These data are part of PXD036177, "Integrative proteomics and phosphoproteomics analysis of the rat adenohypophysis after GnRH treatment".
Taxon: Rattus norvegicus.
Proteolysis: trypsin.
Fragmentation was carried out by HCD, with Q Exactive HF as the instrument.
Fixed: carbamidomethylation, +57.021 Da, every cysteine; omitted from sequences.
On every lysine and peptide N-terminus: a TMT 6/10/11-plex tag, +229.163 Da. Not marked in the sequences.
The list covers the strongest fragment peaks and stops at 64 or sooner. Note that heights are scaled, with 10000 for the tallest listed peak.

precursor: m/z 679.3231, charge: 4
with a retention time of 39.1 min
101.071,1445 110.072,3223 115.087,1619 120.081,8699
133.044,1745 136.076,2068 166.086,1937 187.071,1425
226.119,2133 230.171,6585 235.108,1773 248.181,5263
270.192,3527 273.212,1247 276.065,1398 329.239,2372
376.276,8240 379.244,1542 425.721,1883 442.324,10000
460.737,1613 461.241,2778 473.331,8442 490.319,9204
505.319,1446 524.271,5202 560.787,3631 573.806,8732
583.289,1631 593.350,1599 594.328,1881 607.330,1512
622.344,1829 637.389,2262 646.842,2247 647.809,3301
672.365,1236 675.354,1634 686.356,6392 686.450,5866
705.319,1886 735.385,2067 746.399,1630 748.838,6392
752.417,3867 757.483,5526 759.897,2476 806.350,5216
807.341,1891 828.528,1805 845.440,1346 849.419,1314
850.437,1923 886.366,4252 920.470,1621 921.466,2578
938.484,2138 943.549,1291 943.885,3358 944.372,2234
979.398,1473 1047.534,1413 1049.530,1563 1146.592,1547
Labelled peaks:
376.276,y(1) +K
473.331,y(2) +P
583.289,y(7)++
647.809,y(8)++ +E
705.319,y(9)++ +D
748.838,y(10)++ +S
806.350,y(11)++ +D
886.366,y(12)++ +C
943.885,y(13)++ +D
979.398,y(14)++ +A
329.239,b(1) +V
442.324,b(2) +I
686.450,b(4) +PF
757.483,b(5) +A
828.528,b(6) +A
943.549,b(7) +D
120.081,Imm-F
133.044,Imm-C(cam)
230.171,cleaved tag
Top hit: VIPFAADCDSDECTCRDPK
Match confidence: confident, 99%
Molecular formula: C107[13C]8H182N28[15N]2O39S3
Protein match: Pappalysin 2 (Pappa2, A0A0G2JU68)
Position in protein: 1765-1783
Organism: Rattus norvegicus
Neutral mass: 2713.263 Da